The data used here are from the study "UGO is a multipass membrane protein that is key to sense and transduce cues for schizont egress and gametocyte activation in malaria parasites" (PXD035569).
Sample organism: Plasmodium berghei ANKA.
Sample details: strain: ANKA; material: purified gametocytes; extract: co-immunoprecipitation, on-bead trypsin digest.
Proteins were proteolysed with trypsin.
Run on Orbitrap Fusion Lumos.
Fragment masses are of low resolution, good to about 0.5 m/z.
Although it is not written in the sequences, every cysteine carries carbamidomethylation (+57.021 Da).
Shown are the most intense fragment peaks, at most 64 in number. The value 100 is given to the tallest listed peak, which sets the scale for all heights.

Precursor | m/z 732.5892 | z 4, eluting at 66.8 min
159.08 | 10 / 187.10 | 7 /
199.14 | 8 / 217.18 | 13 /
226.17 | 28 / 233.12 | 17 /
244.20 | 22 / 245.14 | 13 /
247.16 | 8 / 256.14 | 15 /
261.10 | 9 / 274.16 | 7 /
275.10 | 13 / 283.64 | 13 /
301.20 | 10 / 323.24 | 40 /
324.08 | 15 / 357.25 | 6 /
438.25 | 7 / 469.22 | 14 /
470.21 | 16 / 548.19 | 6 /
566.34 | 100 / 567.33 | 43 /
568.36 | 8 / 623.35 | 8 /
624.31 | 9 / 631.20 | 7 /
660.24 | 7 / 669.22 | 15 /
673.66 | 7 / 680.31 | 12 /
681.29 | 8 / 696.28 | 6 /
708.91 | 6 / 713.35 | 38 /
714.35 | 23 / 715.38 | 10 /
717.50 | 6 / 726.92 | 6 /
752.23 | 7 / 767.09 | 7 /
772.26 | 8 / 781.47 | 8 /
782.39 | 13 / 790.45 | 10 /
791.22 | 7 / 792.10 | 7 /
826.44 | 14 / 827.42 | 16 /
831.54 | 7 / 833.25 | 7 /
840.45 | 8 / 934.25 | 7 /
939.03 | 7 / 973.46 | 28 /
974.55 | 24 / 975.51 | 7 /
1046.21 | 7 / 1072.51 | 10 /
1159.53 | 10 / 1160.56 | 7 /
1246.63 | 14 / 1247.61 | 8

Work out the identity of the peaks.
  244.20 y2
  469.22 y4
  566.34 y5
  283.64 y5 2+
  713.35 y6
  357.25 y6 2+
  826.44 y7
  973.46 y8
  1072.51 y9
  1159.53 y10
  1246.63 y11
  781.47 y14 2+
  275.10 b3
  548.19 y5-H2O
  696.28 y6-NH3
  660.24 b6-H2O
  247.16 a3
  567.33 y5 M+1
  714.35 y6 M+1
  1160.56 y10 M+1
  1247.61 y11 M+1

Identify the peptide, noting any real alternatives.
CGGDCKPCICTGSEVSSVFIFPPKPK
Confidence in the match: high

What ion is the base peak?
m/z 566.34 is labelled y5, which refers to the last 5 residues (PPKPK), charge 1+.